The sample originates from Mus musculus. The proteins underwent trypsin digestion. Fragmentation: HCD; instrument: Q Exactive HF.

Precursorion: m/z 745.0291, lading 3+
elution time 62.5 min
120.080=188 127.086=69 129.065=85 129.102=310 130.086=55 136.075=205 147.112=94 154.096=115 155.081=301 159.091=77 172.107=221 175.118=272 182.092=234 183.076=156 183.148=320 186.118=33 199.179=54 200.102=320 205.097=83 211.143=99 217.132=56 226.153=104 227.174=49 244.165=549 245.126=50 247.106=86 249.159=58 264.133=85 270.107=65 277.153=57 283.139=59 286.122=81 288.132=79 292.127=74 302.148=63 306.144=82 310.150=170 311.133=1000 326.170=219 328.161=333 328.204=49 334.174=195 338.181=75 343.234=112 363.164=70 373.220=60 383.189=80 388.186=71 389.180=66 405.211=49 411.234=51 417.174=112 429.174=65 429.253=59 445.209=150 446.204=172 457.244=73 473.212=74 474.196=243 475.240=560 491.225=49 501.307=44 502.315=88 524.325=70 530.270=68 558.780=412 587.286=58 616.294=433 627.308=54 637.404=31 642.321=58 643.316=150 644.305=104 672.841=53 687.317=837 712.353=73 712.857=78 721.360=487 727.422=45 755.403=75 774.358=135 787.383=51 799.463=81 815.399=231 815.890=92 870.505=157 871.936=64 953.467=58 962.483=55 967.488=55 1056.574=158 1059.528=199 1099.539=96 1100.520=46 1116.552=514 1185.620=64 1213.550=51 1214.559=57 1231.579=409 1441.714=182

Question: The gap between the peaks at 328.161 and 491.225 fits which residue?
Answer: The peaks are 163.064 apart, matching tyrosine (Y) with residue mass 163.063.

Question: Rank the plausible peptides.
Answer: QAQYLGMPIN(+0.98)GPFKPDHYR
Reliability: 0.99

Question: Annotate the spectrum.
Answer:
ion	m/z
b3-NH3	311.133
y5	687.317
y3	475.240
y9	1116.552
y12^2+	721.360
y10^2+	616.294
y9^2+	558.780
y10	1231.579
b3	328.161
internal PI-CO	183.148
b2	200.102
internal GP	155.081
y1	175.118
b4-NH3	474.196
b2-H2O	182.092
y14^2+	815.399
a2	172.107
internal PIN(+0.98)	326.170
imm(Y)	136.075
y8	1059.528
internal YLG	334.174
imm(F)	120.080
y12	1441.714
b3-H2O	310.150
b2-NH3	183.076
b6-H2O	643.316
b7-H2O	774.358
internal N(+0.98)GPF	417.174
b6-NH3	644.305
internal KP	226.153
internal PI	211.143
internal QY-CO	264.133
internal GMP	286.122
internal PIN(+0.98)G	383.189
y12-H2O^2+ 13C	712.857
y2	338.181
b4-H2O	473.212
internal QY	292.127
y12-H2O^2+	712.353
internal AQY	363.164
internal GP-CO	127.086
y8^2+	530.270
internal N(+0.98)GP	270.107
y15^2+	871.936
internal GPF	302.148
internal PFK	373.220
internal YL-CO	249.159
y16^2+	953.467
b5-NH3	587.286
y10-NH3	1214.559
internal YL	277.153
internal PF-CO	217.132
y7	962.483
internal PIN(+0.98)GPF	627.308
y11^2+	672.841
internal PF	245.126
b4	491.225
internal QYL	405.211

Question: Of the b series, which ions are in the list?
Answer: b2, b3 and b4.

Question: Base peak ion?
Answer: m/z 311.133 is identified as b3-NH3, representing the first 3 residues (QAQ), charge 1+ after loss of ammonia.

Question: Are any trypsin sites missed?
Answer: None.